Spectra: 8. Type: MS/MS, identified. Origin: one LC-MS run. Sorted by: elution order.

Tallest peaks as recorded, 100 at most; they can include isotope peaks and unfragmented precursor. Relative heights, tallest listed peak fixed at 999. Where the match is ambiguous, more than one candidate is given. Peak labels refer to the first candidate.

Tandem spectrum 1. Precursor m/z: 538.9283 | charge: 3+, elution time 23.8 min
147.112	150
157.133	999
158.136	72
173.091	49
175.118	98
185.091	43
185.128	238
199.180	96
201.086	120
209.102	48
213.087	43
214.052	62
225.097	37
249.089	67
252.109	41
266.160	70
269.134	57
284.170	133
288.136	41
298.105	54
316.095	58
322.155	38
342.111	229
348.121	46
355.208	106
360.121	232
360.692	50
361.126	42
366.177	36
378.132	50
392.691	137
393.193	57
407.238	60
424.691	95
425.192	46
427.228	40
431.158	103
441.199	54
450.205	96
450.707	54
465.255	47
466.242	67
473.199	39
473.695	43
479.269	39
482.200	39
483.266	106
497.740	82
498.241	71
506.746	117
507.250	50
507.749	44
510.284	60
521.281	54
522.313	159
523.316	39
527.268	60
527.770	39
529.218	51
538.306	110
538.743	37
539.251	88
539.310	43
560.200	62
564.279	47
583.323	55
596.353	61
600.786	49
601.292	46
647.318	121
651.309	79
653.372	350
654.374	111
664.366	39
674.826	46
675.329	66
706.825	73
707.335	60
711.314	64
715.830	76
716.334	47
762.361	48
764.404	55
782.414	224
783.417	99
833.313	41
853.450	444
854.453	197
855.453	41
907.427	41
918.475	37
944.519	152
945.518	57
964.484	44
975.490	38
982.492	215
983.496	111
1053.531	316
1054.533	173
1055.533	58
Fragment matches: y1 (147.112) | y2 (284.170) | y3 (355.208) | y4 (483.266) | y5 (596.353) | y6 (653.372) | y7 (782.414) | y8 (853.450) | y8^2 (427.228) | y9 (982.492) | y10 (1053.531) | y10^2 (527.268) | y11^2 (600.786) | y12^2 (651.309) | y13^2 (715.830) | b2 (185.128) | y2-H2O (266.160) | y4-H2O (465.255) | y4-NH3 (466.242) | y7-H2O (764.404) | y9-H2O (964.484) | y13-H2O^2 (706.825) | a2 (157.133) | int AE-CO (173.091) | int AE (201.086) | int AH (209.102) | int TM[+15.9949] (249.089) | int M[+15.9949]AE (348.121) | int ETM[+15.9949]-H2O (360.121) | int ETM[+15.9949] (378.132) | a2 iso1 (158.136) | int ETM[+15.9949]-H2O iso1 (361.126) | y10^2 iso1 (527.770) | y11^2 iso1 (601.292) | y6 iso1 (654.374) | y13^2 iso1 (716.334) | y7 iso1 (783.417) | y8 iso1 (854.453) | y8 iso2 (855.453) | y9 iso1 (983.496) | y10 iso1 (1054.533) | y10 iso2 (1055.533)
Ranked matches:
#1 AIETM[+15.9949]AEAEGLQAHK, probability 99%

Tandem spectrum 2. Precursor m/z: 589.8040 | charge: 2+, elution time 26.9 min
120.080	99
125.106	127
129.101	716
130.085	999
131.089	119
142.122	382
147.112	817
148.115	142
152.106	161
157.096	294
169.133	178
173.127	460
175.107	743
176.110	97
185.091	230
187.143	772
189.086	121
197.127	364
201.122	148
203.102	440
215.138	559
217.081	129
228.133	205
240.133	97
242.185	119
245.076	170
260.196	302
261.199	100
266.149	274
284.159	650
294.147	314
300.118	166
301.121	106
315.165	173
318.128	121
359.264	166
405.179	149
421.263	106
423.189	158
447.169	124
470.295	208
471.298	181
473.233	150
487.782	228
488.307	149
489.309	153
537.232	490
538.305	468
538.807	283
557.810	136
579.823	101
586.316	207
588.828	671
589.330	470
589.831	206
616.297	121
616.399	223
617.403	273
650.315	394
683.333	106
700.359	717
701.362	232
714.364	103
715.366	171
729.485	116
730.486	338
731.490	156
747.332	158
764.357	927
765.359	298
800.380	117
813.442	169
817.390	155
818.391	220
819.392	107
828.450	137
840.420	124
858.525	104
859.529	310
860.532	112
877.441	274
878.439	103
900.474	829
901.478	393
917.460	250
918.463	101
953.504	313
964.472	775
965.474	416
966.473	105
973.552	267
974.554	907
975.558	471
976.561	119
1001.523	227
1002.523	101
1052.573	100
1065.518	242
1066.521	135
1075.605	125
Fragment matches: y1 (147.112) | y2 (294.147) | y3 (423.189) | y4 (537.232) | y5 (650.315) | y6 (764.357) | y7 (877.441) | y8 (964.472) | y9 (1065.518) | b2 (215.138) | y1-H2O (129.101) | y1-NH3 (130.085) | y3-H2O (405.179) | y4-CH4SO (473.233) | y5-CH4SO (586.316) | y6-CH4SO (700.359) | y6-NH3 (747.332) | y7-CH4SO (813.442) | y8-CH4SO (900.474) | y9-CH4SO (1001.523) | b2-H2O (197.127) | b3-H2O (284.159) | a2 (187.143) | p-CH4SO^2 (557.810) | int SIN (315.165) | y1-NH3 iso1 (131.089) | y1 iso1 (148.115) | y6-CH4SO iso1 (701.362) | y6 iso1 (765.359) | y7 iso1 (878.439) | y8-CH4SO iso1 (901.478) | y8 iso1 (965.474) | y8 iso2 (966.473) | y9-CH4SO iso1 (1002.523) | y9 iso1 (1066.521)
Ranked matches:
#1 LTSINLNEM[+15.9949]K, probability 99%
Probably mixed in: TTDELKEVLK, 2+, precursor 588.33. Ions: b2 (203.102) | y2 (260.196) | b3 (318.128) | y3 (359.264) | b4 (447.169) | y4 (488.307) | y5 (616.399) | y6 (729.485) | b7 (817.390) | y7 (858.525) | y8 (973.552)

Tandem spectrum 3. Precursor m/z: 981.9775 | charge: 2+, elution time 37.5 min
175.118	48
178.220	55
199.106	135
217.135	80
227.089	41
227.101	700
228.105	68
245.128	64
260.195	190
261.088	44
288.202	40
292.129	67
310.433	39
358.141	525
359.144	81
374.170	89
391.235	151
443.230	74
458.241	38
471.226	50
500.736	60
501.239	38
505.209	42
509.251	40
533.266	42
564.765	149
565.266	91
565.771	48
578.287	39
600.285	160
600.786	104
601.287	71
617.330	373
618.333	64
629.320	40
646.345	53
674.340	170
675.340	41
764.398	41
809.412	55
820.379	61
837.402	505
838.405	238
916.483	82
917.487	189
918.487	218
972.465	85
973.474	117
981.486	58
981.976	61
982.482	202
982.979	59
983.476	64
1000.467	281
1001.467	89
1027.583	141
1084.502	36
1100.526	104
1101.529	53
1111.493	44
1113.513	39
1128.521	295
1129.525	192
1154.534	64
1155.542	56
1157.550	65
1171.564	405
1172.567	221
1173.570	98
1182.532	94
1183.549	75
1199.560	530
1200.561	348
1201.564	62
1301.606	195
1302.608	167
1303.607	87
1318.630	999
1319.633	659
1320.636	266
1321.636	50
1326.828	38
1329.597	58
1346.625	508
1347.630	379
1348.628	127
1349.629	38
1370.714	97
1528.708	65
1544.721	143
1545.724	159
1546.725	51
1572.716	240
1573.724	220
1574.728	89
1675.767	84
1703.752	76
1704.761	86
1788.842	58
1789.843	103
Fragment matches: y2 (260.195) | y3 (391.235) | y5 (617.330) | y6 (764.398) | b5 (674.340) | b6 (837.402) | b7 (1000.467) | b7^2 (500.736) | b8 (1128.521) | b8^2 (564.765) | b9 (1199.560) | b9^2 (600.285) | b10 (1346.625) | b12 (1572.716) | b13 (1703.752) | y14-H2O (1788.842) | b6-NH3 (820.379) | b8-NH3 (1111.493) | b9-NH3 (1182.532) | b10-NH3 (1329.597) | a5 (646.345) | a6 (809.412) | a7 (972.465) | a8 (1100.526) | a9 (1171.564) | a10 (1318.630) | a12 (1544.721) | a13 (1675.767) | p^2 (981.976) | int PE-CO (199.106) | int PE (227.101) | int FP (245.128) | int EM (261.088) | int YQ (292.129) | int PEM (358.141) | int FPE (374.170) | int PEMI (471.226) | int FPEM (505.209) | int PE iso1 (228.105) | int PEM iso1 (359.144) | b7^2 iso1 (501.239) | b8^2 iso1 (565.266) | b8^2 iso2 (565.771) | b9^2 iso1 (600.786) | b9^2 iso2 (601.287) | y5 iso1 (618.333) | b5 iso1 (675.340) | b6 iso1 (838.405) | b7 iso1 (1001.467) | a8 iso1 (1101.529) | b8 iso1 (1129.525) | a9 iso1 (1172.567) | a9 iso2 (1173.570) | b9 iso1 (1200.561) | b9 iso2 (1201.564) | a10 iso1 (1319.633) | a10 iso2 (1320.636) | a10 iso3 (1321.636) | b10 iso1 (1347.630) | b10 iso2 (1348.628) | b10 iso3 (1349.629) | a12 iso1 (1545.724) | a12 iso2 (1546.725) | b12 iso1 (1573.724) | b12 iso2 (1574.728) | b13 iso1 (1704.761) | y14-H2O iso1 (1789.843)
Ranked matches:
#1 RPC[+57.0215]FIYYQAFPEMIK, probability 99%

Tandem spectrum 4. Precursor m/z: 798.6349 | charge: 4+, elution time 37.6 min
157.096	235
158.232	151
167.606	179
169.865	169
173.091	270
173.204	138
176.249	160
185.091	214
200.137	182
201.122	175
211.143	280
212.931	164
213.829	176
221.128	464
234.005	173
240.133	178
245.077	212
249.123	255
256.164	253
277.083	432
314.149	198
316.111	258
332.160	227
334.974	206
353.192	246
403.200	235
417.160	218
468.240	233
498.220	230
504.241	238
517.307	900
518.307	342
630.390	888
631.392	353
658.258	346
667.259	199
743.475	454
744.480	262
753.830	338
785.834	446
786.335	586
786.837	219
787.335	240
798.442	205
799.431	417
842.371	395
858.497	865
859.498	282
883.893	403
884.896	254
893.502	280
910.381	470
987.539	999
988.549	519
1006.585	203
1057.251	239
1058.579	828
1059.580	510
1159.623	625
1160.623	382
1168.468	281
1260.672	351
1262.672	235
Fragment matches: y5 (517.307) | y6 (630.390) | y7 (743.475) | y8 (858.497) | y9 (987.539) | y10 (1058.579) | y11 (1159.623) | y12 (1260.672) | b2 (157.096) | b3 (256.164) | b4 (403.200) | b15^2 (785.834) | b16^2 (842.371) | b5-CH4SO (468.240) | b17-H2O^2 (883.893) | int TA (173.091) | int AK (200.137) | int TV (201.122) | int TF-CO (221.128) | int DE (245.077) | int TF (249.123) | int M[+15.9949]E (277.083) | int EEG (316.111) | int EEGT (417.160) | y5 iso1 (518.307) | y6 iso1 (631.392) | y7 iso1 (744.480) | b15^2 iso1 (786.335) | b15^2 iso2 (786.837) | b15^2 iso3 (787.335) | y8 iso1 (859.498) | y9 iso1 (988.549) | y10 iso1 (1059.580) | y11 iso1 (1160.623)
Ranked matches:
#1 VGVM[+15.9949]EEGTVVHDGDEITFTTAEDIIGNAKK, probability 90%

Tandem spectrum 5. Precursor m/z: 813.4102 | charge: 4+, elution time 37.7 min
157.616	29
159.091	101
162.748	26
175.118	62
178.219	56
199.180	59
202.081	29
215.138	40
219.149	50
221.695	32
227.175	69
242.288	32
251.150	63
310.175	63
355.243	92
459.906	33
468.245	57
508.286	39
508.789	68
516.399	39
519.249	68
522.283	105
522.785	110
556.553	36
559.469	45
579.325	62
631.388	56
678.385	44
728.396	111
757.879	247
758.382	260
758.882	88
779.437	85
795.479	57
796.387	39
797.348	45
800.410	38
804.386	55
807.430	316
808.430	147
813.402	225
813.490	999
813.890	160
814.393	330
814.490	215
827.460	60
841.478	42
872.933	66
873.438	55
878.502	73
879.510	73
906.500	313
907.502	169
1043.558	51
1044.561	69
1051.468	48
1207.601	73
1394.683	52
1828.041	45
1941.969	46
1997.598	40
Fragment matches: y2 (310.175) | y4 (468.245) | y6 (728.396) | y7 (841.478) | y10 (1207.601) | b3 (355.243) | b6 (678.385) | b7 (807.430) | b8 (906.500) | b9 (1043.558) | b9^2 (522.283) | b14^2 (757.879) | b16^2 (872.933) | a7 (779.437) | a8 (878.502) | int HI (251.150) | W immonium (159.091) | b9^2 iso1 (522.785) | b14^2 iso1 (758.382) | b14^2 iso2 (758.882) | b7 iso1 (808.430) | b16^2 iso1 (873.438) | a8 iso1 (879.510) | b8 iso1 (907.502)
Ranked matches:
#1 VVRPPEEVHIEGGDVMLWNDHIFIGTYK, probability 90%

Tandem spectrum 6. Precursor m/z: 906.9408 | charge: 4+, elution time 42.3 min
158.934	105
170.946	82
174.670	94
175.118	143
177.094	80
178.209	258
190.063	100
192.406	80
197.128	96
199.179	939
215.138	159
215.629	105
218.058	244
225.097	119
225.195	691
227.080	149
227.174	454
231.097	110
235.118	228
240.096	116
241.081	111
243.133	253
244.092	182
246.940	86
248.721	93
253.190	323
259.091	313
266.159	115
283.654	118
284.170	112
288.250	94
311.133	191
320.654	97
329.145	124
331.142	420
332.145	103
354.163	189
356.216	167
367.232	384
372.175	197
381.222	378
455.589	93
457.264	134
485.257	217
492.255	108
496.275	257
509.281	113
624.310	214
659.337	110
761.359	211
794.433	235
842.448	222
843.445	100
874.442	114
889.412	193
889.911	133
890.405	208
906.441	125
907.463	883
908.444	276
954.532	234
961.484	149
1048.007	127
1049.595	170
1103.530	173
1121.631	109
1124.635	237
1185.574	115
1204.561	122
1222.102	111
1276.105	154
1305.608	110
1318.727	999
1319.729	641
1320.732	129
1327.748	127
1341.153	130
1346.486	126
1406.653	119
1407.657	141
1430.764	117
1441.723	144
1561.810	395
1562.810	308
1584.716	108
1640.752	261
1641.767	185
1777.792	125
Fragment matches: y2 (284.170) | y3 (381.222) | y4 (509.281) | y5 (624.310) | y6 (761.359) | y7 (874.442) | y8 (961.484) | y10 (1204.561) | y11 (1305.608) | y12 (1406.653) | y14 (1640.752) | y15 (1777.792) | y15^2 (889.412) | y19^2 (1103.530) | b2 (227.174) | b3 (356.216) | b4 (485.257) | b10 (1185.574) | y2-H2O (266.159) | y4-NH3 (492.255) | y6-H2O^2 (372.175) | y22-NH3^2 (1276.105) | a2 (199.179) | a4 (457.264) | int EQA-H2O (311.133) | int EQA (329.145) | int LC[+57.0215]G (331.142) | int LC[+57.0215]G iso1 (332.145) | y15^2 iso1 (889.911) | y15^2 iso2 (890.405) | y12 iso1 (1407.657) | y14 iso1 (1641.767)
Ranked matches:
#1 IIEELC[+57.0215]GIEQAYITTIHSFTTDQSLHDQPHK, probability 99%

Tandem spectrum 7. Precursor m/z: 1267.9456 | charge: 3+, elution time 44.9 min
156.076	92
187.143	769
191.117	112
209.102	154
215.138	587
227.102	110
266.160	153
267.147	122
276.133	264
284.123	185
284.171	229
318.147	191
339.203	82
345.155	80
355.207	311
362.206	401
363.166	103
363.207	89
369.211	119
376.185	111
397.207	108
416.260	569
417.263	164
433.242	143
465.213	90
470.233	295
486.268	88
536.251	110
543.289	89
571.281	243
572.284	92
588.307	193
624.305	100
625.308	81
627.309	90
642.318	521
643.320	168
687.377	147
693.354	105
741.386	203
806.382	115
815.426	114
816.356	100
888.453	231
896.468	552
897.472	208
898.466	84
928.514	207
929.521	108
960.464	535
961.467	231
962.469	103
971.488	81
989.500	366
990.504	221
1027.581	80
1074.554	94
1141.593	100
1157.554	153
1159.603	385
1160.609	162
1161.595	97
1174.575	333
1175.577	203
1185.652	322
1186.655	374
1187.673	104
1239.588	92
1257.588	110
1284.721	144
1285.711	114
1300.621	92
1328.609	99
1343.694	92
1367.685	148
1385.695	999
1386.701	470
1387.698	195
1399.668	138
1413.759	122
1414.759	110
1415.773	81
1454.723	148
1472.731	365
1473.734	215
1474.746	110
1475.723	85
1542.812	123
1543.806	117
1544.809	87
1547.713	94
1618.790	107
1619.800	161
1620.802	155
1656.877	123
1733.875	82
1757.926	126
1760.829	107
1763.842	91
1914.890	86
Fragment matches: y2 (284.171) | y3 (355.207) | y4 (470.233) | y5 (571.281) | y6 (642.318) | y7 (741.386) | y8 (888.453) | y9 (989.500) | y11 (1159.603) | y13 (1385.695) | y13^2 (693.354) | y14 (1472.731) | y15 (1619.800) | b2 (215.138) | b3 (362.206) | b4 (433.242) | b11 (1174.575) | y2-H2O (266.160) | y2-NH3 (267.147) | y6-H2O (624.305) | y9-H2O (971.488) | y11-H2O (1141.593) | y13-H2O (1367.685) | y14-H2O (1454.723) | b5-H2O (486.268) | b6-H2O (543.289) | b11-NH3 (1157.554) | b12-H2O^2 (627.309) | a2 (187.143) | int AH (209.102) | int PE (227.102) | int FQ (276.133) | int PEG (284.123) | int QFS-H2O (345.155) | int QFS (363.166) | int PEGL (397.207) | b3 iso1 (363.207) | y5 iso1 (572.284) | y6-H2O iso1 (625.308) | y6 iso1 (643.320) | y9 iso1 (990.504) | y11 iso1 (1160.609) | b11 iso1 (1175.577) | y13 iso1 (1386.701) | y13 iso2 (1387.698) | y14 iso1 (1473.734) | y14 iso2 (1474.746) | y15 iso1 (1620.802)
Ranked matches:
#1 TIFAAGNDDLRPVM[+15.9949]SGVFFQFSPEGLTFVATDAHK, probability 99%

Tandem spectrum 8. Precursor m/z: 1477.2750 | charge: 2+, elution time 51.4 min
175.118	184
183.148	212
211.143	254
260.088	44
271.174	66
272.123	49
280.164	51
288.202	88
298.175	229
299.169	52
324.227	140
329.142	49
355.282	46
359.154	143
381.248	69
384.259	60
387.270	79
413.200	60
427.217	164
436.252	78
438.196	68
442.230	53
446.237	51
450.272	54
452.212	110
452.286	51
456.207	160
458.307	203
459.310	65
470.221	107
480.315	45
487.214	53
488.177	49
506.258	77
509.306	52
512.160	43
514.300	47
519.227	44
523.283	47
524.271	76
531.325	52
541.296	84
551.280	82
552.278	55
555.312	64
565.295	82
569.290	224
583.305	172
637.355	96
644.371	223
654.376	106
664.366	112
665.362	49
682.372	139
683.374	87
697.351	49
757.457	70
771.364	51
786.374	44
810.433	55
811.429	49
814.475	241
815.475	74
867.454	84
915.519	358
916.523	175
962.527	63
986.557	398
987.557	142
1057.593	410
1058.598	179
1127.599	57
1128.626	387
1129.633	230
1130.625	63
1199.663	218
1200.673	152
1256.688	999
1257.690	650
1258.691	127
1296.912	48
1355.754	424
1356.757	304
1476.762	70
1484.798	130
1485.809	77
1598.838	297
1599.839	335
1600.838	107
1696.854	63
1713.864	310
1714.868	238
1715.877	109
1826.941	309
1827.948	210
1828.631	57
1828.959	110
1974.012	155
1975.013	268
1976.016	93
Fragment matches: y1 (175.118) | y2 (288.202) | y3 (387.270) | y4 (458.307) | y6 (644.371) | y7 (757.457) | y8 (814.475) | y9 (915.519) | y10 (986.557) | y11 (1057.593) | y12 (1128.626) | y13 (1199.663) | y14 (1256.688) | y15 (1355.754) | y16 (1484.798) | y17 (1598.838) | y18 (1713.864) | y19 (1826.941) | y20 (1974.012) | b3 (272.123) | b4 (359.154) | b5 (456.207) | b6 (569.290) | b7 (682.372) | b9 (810.433) | b10 (867.454) | b12 (1127.599) | y2-NH3 (271.174) | y18-NH3 (1696.854) | b5-H2O (438.196) | b6-H2O (551.280) | b7-H2O (664.366) | b11-H2O (962.527) | a6 (541.296) | a7 (654.376) | int PI-CO (183.148) | int PI (211.143) | int GDS (260.088) | int SPI-H2O (280.164) | int SPI (298.175) | int IGAG (299.169) | int PII (324.227) | int PIIG (381.248) | int DSPI (413.200) | int PIIGA (452.286) | int PIIGAG (509.306) | y4 iso1 (459.310) | b6-H2O iso1 (552.278) | b7 iso1 (683.374) | b9 iso1 (811.429) | y8 iso1 (815.475) | y9 iso1 (916.523) | y10 iso1 (987.557) | y11 iso1 (1058.598) | y12 iso1 (1129.633) | y13 iso1 (1200.673) | y14 iso1 (1257.690) | y14 iso2 (1258.691) | y15 iso1 (1356.757) | y16 iso1 (1485.809) | y17 iso1 (1599.839) | y17 iso2 (1600.838) | y18 iso1 (1714.868) | y18 iso2 (1715.877) | y19 iso1 (1827.948) | y19 iso2 (1828.959) | y20 iso1 (1975.013) | y20 iso2 (1976.016)
Ranked matches:
#1 VGDSPIIGAGLFLDNEVGAAAATGLGEAVIR, probability 99%

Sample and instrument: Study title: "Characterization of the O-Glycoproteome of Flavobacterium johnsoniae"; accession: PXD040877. Species sampled: Flavobacterium johnsoniae UW101. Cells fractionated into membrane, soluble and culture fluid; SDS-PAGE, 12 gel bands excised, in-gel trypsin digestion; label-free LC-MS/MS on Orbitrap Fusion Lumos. The sample: strain: UW101; material: soluble fraction; extract: SDS-PAGE gel bands, trypsin digest. Protease: trypsin. Instrument for these spectra: Orbitrap Fusion Lumos.